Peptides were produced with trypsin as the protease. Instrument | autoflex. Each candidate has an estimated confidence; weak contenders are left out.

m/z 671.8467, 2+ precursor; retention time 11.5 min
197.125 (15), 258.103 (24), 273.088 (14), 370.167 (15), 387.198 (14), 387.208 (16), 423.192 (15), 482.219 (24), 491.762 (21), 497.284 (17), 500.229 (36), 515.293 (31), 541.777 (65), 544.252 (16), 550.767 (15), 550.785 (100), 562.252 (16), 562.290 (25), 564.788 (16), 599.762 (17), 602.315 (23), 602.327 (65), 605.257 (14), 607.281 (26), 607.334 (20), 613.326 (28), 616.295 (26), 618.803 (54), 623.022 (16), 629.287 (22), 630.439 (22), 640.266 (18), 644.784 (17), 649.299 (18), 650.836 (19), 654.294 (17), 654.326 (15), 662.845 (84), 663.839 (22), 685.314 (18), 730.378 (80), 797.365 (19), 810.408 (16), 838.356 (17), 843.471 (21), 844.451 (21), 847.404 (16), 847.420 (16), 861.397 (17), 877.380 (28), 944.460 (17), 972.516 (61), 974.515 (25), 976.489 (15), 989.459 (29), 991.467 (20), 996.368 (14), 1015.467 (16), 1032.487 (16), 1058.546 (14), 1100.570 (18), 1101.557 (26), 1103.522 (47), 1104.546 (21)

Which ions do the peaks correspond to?
y3 +PDR at 387.198, y4 +K at 515.293, y5 +S at 602.327, y6 +Q at 730.378, y7 +L at 843.471, y8 +E at 972.516, y9 +Q at 1100.570, y9++ at 550.785, y10++ +I at 607.334, b4 at 500.229, b5 +L at 613.326, y3-NH3 at 370.167, y4-H2O at 497.284, y9-H2O++ at 541.777, b4-H2O at 482.219, b7-H2O at 810.408, parent-H2O++ at 662.845

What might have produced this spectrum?
EIQELQSKPDR (99%)

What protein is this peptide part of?
Afadin (AFDN, P55196), residues 1539 to 1549.

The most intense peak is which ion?
The peak at m/z 550.785 belongs to y9++, i.e. the last 9 residues (QELQSKPDR), charge 2+.

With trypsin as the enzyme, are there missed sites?
Missed sites: 0.